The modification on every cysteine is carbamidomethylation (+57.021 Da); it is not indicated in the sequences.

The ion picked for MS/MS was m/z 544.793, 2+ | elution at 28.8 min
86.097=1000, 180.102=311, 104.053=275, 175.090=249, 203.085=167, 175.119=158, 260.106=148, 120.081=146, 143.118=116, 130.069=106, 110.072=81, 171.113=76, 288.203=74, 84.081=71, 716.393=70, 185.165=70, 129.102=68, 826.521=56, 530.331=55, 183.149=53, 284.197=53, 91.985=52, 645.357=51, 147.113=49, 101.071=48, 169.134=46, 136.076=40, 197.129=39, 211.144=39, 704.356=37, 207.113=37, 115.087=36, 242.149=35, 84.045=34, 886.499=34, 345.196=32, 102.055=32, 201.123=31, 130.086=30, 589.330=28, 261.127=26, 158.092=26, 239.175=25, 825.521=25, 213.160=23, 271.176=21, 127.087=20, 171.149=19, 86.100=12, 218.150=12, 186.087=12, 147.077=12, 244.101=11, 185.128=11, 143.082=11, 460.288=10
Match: MAGLADIEIR (near certain)
Modified residues: none; Elemental formula: C46H81N13O15S; Cleavages seen: 7 of 9; Protein: Phosphoheptose isomerase (lpcA, A0A191W5M0); Location: 152-161; Protein's organism: Vibrio anguillarum
Assigned peaks: 84.045 (immonium E-H2O); 86.097 (immonium L/I); 102.055 (immonium E); 104.053 (immonium M); 143.118 (internal-GL-CO); 158.092 (y1-NH3); 171.113 (internal-GL); 175.090 (a2); 175.119 (y1); 185.128 (internal-LA); 203.085 (b2); 242.149 (internal-AGL); 260.106 (b3); 271.176 (y2-NH3); 288.203 (y2); 530.331 (y4); 645.357 (y5); 716.393 (y6); 886.499 (y8)

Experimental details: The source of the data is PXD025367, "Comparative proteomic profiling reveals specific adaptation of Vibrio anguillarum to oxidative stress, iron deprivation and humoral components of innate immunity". Sample species: Vibrio anguillarum. The protease used was trypsin. How were the spectra acquired? On Q Exactive, using HCD.